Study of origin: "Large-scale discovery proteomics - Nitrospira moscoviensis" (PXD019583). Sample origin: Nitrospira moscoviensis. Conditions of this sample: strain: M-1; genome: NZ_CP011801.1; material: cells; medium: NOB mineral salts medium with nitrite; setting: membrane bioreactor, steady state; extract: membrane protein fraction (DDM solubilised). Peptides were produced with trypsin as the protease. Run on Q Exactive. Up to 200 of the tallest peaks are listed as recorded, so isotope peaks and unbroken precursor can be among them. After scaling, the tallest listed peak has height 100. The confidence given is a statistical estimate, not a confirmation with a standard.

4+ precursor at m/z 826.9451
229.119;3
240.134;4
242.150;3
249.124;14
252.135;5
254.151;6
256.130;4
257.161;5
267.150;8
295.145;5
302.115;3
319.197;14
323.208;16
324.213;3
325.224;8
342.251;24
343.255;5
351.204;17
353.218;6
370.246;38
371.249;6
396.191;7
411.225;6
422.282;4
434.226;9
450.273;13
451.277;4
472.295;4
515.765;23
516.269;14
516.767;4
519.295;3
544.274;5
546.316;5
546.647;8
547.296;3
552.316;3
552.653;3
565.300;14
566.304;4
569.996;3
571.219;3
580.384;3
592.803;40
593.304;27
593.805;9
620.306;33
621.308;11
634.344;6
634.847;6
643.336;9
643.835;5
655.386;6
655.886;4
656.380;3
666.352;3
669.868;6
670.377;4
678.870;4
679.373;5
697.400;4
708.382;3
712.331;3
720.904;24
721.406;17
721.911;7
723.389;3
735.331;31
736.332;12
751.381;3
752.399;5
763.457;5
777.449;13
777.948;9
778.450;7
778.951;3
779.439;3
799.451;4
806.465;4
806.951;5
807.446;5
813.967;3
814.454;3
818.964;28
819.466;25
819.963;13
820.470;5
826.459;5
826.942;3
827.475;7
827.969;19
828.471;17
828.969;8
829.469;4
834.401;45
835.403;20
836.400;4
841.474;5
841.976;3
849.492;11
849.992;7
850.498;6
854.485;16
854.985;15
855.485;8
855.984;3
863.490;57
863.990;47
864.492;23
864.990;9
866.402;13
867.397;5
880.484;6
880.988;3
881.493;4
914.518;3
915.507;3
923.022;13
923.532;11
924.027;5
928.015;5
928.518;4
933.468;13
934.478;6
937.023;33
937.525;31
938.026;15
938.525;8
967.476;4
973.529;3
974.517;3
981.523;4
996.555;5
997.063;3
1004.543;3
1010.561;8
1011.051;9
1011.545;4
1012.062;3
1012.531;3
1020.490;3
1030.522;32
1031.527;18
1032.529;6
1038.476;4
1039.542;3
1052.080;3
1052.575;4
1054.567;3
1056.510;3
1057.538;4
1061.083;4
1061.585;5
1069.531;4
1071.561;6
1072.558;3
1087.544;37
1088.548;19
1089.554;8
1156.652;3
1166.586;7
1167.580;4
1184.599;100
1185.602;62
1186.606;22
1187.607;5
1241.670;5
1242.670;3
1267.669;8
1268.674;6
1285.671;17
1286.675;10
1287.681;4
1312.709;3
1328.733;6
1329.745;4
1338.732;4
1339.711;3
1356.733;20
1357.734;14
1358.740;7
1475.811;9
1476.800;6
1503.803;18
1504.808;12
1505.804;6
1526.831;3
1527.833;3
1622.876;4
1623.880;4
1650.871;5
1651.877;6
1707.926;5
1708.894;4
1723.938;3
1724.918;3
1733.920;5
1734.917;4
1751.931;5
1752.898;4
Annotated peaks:
ion	m/z
y3 +TAK	319.197
y4 +D	434.226
y5 +W	620.306
y6 +D	735.331
y7 +V	834.401
y8 +V	933.468
y9 +P	1030.522
y9++	515.765
y10 +G	1087.544
y10++	544.274
y11 +P	1184.599
y11++	592.803
b3 +KAG	257.161
b4 +I	370.246
b6 +PL	580.384
b13++	655.386
b14++ +M	720.904
b15++ +L	777.449
b16+++ +T	552.316
b17++ +A	863.490
b18++ +F	937.023
b19++ +F	1010.561
b20++ +T	1061.083
y10-H2O	1069.531
y11-H2O	1166.586
b3-NH3	240.134
b4-NH3	353.218
b5-NH3	450.273
b16-H2O++	818.964
b17-H2O++	854.485
b18-H2O++	928.015
b20-H2O++	1052.080
a4	342.251
p++++	826.942
internal AGI	242.150
internal FT	249.124
internal PGP	252.135
internal GPV	254.151
internal TPG	256.130
internal FF-CO	267.150
internal FF	295.145
internal DW	302.115
internal PGPV	351.204
internal FFT	396.191
internal PVVD	411.225
internal PGPVVD	565.300
internal PLTQTR	697.400
internal PVVDWD	712.331
a4 isotope	343.255
b4 isotope	371.249
b5-NH3 isotope	451.277
y9++ isotope	516.269
y9++ 2nd isotope	516.767
b16+++ isotope	552.653
internal PGPVVD isotope	566.304
y11++ isotope	593.304
y11++ 2nd isotope	593.805
y5 isotope	621.308
b13++ isotope	655.886
b14++ isotope	721.406
b14++ 2nd isotope	721.911
y6 isotope	736.332
b15++ isotope	777.948
b15++ 2nd isotope	778.450
b15++ 3rd isotope	778.951
b16-H2O++ isotope	819.466
b16-H2O++ 2nd isotope	819.963
b16-H2O++ 3rd isotope	820.470
y7 isotope	835.403
y7 2nd isotope	836.400
b17-H2O++ isotope	854.985
b17-H2O++ 2nd isotope	855.485
b17-H2O++ 3rd isotope	855.984
b17++ isotope	863.990
b17++ 2nd isotope	864.492
b17++ 3rd isotope	864.990
b18-H2O++ isotope	928.518
y8 isotope	934.478
b18++ isotope	937.525
b18++ 2nd isotope	938.026
b18++ 3rd isotope	938.525
y9 isotope	1031.527
y9 2nd isotope	1032.529
b20-H2O++ isotope	1052.575
b20++ isotope	1061.585
y10 isotope	1088.548
y10 2nd isotope	1089.554
y11-H2O isotope	1167.580
y11 isotope	1185.602
y11 2nd isotope	1186.606
y11 3rd isotope	1187.607
Possible peptides:
  KAGIPLTQTRVGSMLTAFFTPGPVVDWDTAK: firm
PTMs: none
Protein: Glutamate-1-semialdehyde 2,1-aminomutase (hemL, A0A0K2GJ57)
Protein's organism: Nitrospira moscoviensis
Neutral mass: 3303.751 Da
Order not shown by the fragments: K1-G3, P5-L6, T7-S13, T29-K31